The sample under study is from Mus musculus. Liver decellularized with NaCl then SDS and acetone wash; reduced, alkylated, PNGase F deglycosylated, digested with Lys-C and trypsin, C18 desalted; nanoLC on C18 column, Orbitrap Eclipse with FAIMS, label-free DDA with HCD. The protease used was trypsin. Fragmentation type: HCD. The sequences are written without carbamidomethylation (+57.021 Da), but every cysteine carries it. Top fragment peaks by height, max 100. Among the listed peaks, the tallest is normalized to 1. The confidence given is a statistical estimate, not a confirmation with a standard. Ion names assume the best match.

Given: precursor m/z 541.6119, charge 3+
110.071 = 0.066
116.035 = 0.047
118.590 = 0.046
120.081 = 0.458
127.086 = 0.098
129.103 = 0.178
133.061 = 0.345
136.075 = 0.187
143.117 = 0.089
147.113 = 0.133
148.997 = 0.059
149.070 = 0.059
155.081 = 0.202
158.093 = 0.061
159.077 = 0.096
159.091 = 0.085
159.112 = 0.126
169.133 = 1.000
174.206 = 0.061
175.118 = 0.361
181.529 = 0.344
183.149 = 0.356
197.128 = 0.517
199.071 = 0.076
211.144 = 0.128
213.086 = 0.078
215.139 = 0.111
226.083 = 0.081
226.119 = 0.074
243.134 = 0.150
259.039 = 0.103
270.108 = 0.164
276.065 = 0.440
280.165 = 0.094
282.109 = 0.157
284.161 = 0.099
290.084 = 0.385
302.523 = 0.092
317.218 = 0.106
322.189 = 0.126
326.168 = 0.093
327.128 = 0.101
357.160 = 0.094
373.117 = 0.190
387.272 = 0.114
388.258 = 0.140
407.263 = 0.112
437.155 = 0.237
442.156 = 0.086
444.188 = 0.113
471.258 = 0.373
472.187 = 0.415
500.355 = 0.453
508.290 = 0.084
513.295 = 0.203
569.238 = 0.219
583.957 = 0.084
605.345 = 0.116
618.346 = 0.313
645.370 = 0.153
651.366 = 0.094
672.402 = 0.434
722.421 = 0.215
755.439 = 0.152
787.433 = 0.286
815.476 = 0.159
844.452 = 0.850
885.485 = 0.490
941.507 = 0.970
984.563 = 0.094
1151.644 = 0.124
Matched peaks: 175.118 is y1+ | 387.272 is y3+ | 500.355 is y4+ | 672.402 is y6+ | 787.433 is y7+ | 844.452 is y8+ | 941.507 is y9+ | 471.258 is y9++ | 1151.644 is y11+ | 276.065 is b2+ | 373.117 is b3+ | 472.187 is b4+ | 569.238 is b5+ | 158.093 is y1-NH3+ | 444.188 is a4+ | 270.108 is int(PGD) | 327.128 is int(PGDG) | 357.160 is int(CPV) | 407.263 is int(PVPL) | 442.156 is int(PGDGD)
Assignment: DCPVPLPGDGDLLVR
Confidence: very high, 99%
Not ruled out: none in contention
Mods: only the fixed ones | Chemical formula: C70H115N19O23S | Precursor mass error: +0.3 ppm | Protein: Prostaglandin reductase-3 (Ptgr3, Q8BGC4) | Neutral mass: 1621.814 Da